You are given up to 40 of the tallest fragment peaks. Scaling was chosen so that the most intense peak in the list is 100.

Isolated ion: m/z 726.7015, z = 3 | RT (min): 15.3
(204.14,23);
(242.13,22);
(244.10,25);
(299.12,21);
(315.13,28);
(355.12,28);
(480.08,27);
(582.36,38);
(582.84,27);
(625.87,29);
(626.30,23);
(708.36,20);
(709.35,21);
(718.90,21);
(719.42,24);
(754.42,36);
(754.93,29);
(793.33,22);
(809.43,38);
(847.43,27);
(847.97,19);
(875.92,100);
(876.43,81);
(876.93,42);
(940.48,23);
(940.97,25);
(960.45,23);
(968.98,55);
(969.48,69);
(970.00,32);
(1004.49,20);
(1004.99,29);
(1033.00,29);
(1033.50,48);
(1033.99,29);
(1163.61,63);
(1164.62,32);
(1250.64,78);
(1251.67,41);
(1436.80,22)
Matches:
1) LGAGEGGEASVSPEKTSTTSKGK (0.99)
Calculated monoisotopic mass: 2177.0812 Da
Precursor error: +0.7 ppm
Intensity explained: 62%
Species: Homo sapiens
Stretches of unproven order: G7-E8, S10-V11, P13-K15, S17-K21, G22-K23
Fragment assignments: y(2) (204.14) | b(3) (242.13) | b(4) (299.12) | y(3)-NH3 (315.13) | y(7)++ (355.12) | y(11)++ (582.36) | y(12)++ (625.87) | y(7) (708.36) | y(14)++ (718.90) | y(15)++ (754.42) | y(8) (809.43) | y(17)++ (847.43) | y(18)++ (875.92) | y(19)++ (940.48) | y(20)-NH3++ or y(20)-H2O++ (960.45) | y(20)++ (969.48) | y(21)++ (1004.99) | y(22)++ (1033.50) | y(11) (1163.61) | y(11) isotope (1164.62) | y(12) (1250.64) | y(12) isotope (1251.67) | y(14) (1436.80)

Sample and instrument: Taxonomy: Homo sapiens. Experimental condition: strain: HEK293A; material: cells; genotype: co-transfected NTD-RRP1B and CTD-PP1g split TurboID; treatment: biotin labeling; time: 4 h biotin labeling; extract: streptavidin affinity purification, on-bead digestion. Protease used: trypsin. Which instrument and fragmentation? LTQ Orbitrap and HCD. MS2 resolution: low (0.5 m/z tolerance).